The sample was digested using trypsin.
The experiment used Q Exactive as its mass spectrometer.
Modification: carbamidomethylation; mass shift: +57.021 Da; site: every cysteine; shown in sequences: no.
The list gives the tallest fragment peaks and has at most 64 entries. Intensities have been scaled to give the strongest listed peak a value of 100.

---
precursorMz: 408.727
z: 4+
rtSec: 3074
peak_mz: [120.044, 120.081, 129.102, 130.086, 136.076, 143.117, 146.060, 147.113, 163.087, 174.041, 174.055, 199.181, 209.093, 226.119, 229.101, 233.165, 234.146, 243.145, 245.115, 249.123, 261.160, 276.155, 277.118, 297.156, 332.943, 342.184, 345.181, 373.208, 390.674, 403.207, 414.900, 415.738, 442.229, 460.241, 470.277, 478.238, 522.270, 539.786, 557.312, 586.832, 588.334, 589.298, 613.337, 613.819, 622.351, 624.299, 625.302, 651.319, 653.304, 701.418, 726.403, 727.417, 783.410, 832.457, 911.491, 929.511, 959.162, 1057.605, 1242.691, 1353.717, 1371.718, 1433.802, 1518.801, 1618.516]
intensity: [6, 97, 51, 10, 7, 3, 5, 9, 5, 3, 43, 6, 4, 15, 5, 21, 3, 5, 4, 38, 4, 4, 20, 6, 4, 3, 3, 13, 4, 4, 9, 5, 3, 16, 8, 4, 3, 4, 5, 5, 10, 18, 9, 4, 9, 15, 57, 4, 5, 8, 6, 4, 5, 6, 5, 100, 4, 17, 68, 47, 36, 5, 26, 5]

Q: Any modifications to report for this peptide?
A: None to report.

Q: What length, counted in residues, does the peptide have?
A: 14 amino acid residues.

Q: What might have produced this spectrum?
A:
  IFEANKPMLKSPEK (prob. 99%)

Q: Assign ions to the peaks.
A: 120.081 [imm. F]; 129.102 [y1-H2O+]; 130.086 [y1-NH3+]; 147.113 [y1+]; 229.101 [PM internal]; 233.165 [a2+]; 243.145 [NK internal]; 249.123 [FE-CO internal]; 261.160 [b2+]; 276.155 [y2+]; 277.118 [FE internal]; 342.184 [PML internal]; 373.208 [y3+]; 414.900 [y11+++]; 442.229 [y4-H2O+]; 460.241 [y4+]; 470.277 [KPML internal]; 557.312 [PMLKS internal]; 586.832 [b10++]; 588.334 [y5+]; 613.337 [y11-NH3++]; 701.418 [y6+]; 783.410 [b7-NH3+]; 832.457 [y7+]; 929.511 [y8+]; 1057.605 [y9+]; 1242.691 [y11+]; 1353.717 [y12-H2O+]; 1371.718 [y12+]; 1518.801 [y13+]

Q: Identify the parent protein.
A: Potassium binding protein Kbp (ygaU, A0A0F6B5J6, Salmonella typhimurium), residues 124 to 137; number of other genes with the same peptide: 5.

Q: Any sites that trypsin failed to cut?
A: n = 1; after K10.